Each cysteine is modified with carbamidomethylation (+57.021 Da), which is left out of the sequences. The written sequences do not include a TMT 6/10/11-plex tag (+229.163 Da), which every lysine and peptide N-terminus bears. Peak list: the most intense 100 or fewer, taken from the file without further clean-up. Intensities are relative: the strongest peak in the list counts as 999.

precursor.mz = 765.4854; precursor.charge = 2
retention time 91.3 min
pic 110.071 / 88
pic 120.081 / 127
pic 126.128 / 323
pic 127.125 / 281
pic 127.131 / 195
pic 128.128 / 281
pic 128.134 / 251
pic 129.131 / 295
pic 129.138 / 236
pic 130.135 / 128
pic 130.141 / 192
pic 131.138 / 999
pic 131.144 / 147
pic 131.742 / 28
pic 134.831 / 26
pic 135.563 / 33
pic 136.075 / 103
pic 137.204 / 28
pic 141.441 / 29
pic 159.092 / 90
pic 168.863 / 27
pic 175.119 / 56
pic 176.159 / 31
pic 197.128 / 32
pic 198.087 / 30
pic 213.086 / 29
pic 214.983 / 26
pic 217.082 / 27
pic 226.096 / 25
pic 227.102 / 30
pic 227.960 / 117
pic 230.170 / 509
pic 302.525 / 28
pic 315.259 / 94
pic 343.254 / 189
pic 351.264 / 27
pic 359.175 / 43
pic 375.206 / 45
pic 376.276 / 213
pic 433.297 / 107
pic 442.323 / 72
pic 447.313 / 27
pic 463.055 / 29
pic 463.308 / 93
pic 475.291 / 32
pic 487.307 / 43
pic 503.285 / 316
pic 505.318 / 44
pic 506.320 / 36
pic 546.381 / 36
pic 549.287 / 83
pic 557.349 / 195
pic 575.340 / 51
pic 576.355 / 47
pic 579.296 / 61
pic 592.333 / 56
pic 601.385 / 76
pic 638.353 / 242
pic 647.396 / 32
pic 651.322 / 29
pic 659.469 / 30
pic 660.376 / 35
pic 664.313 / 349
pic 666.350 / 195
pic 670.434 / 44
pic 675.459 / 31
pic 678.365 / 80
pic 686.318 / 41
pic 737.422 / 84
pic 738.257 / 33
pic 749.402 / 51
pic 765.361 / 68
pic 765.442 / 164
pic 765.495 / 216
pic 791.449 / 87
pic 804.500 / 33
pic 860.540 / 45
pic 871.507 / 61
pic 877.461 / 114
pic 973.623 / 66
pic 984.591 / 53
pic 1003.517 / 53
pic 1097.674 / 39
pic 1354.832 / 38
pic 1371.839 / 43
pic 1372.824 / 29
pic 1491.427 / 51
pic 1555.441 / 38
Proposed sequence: IVDLSNLLGK, probability 0.99
Modified residues: only the fixed ones
Intensity explained: 54%
Bonds covered: 8 of 9
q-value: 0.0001
From protein: Ankyrin 2, isoform U (Ank2, M9MRX4)
Organism: Drosophila melanogaster
Precursor neutral mass: 1528.956 Da
Residues whose order the peaks leave open: S5-N6
Annotated peaks: reporter 126.128, reporter 127.125, reporter 127.131, reporter 128.128, reporter 128.134, reporter 129.131, reporter 129.138, reporter 130.135, reporter 130.141, reporter 131.138, reporter 131.144, whole tag 230.170, a1 315.259, b1 343.254, y1 376.276, y2 433.297, b2 442.323, y3 546.381, b3 557.349, y4 659.469, b4 670.434, y6 860.540, b6 871.507, y7 973.623, b7 984.591, b8 1097.674

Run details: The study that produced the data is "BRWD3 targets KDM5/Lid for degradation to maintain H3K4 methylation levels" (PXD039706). Organism of origin: Drosophila melanogaster. The sample: material: embryos; time: 18-24 h after egg laying; extract: anti-HA immunoprecipitation; mixed conditions: BRWD3-HA IP and Oregon-R control IP, 3 replicates each. Protease: trypsin. The measurements used Orbitrap Fusion as the mass spectrometer and HCD for fragmentation.